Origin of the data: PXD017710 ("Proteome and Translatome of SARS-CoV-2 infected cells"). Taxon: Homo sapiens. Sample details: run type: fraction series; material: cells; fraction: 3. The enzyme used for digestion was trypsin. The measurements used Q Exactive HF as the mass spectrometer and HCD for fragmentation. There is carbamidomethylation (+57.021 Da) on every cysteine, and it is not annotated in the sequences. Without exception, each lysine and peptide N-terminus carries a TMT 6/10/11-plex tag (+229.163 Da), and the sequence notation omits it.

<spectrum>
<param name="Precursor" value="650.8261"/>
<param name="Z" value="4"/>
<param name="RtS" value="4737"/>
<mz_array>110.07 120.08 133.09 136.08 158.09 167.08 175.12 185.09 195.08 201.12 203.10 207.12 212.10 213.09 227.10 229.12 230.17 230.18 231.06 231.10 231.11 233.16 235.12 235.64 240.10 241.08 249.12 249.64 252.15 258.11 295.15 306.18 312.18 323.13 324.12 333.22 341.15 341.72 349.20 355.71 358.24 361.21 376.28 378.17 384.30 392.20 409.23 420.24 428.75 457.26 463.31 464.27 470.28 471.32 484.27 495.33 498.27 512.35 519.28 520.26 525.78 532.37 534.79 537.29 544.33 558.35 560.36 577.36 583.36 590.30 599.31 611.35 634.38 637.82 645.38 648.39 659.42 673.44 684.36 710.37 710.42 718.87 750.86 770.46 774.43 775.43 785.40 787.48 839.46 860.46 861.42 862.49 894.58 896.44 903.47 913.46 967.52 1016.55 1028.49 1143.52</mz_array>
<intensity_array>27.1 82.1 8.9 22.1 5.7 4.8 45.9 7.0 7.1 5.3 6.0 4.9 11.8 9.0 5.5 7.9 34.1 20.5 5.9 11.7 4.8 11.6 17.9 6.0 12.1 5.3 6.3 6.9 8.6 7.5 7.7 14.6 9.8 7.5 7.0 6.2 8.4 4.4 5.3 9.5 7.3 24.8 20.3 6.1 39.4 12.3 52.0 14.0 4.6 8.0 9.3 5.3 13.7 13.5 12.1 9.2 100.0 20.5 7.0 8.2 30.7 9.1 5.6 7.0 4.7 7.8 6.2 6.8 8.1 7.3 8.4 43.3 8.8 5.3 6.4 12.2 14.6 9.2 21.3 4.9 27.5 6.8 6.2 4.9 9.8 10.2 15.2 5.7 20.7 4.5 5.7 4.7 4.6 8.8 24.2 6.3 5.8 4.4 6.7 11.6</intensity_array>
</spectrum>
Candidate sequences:
1. MHIVEQTEFIDDQTFQPHR (99%)
Modified residues: only the fixed ones | Chemical formula: C112[13C]4H175N30[15N]O35S | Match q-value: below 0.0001 | Protein match: Rho GTPase-activating protein 35 (ARHGAP35, Q9NRY4) | Observed mass: 2599.275 Da
Fragment ions: 110.07 = immonium H | 120.08 = immonium F | 158.09 = y(1)-NH3 | 175.12 = y(1) | 201.12 = int. VE-CO | 203.10 = int. TE-CO | 207.12 = int. PH-CO | 213.09 = int. TE-H2O | 229.12 = int. VE | 230.17 = whole tag | 231.06 = int. DD | 231.10 = int. TE | 231.11 = int. TF-H2O | 235.12 = int. PH | 240.10 = int. EQ-H2O | 249.12 = int. TF | 249.64 = b(2) 2+ | 258.11 = int. EQ | 295.15 = y(2)-NH3 | 306.18 = b(3) 2+ | 312.18 = y(2) | 333.22 = a(1) | 355.71 = b(4) 2+ | 361.21 = b(1) | 378.17 = int. TEF | 392.20 = y(3)-NH3 | 409.23 = y(3) | 420.24 = b(5) 2+ | 470.28 = a(2) | 484.27 = b(6) 2+ | 498.27 = b(2) | 519.28 = y(4)-H2O | 520.26 = y(4)-NH3 | 525.78 = b(7)-H2O 2+ | 534.79 = b(7) 2+ | 537.29 = y(4) | 583.36 = a(3) | 590.30 = b(8)-H2O 2+ | 599.31 = b(8) 2+ | 611.35 = b(3) | 684.36 = y(5) | 710.42 = b(4) | 785.40 = y(6) | 839.46 = b(5) | 896.44 = y(7)-NH3 | 913.46 = y(7) | 967.52 = b(6) | 1028.49 = y(8) | 1143.52 = y(9)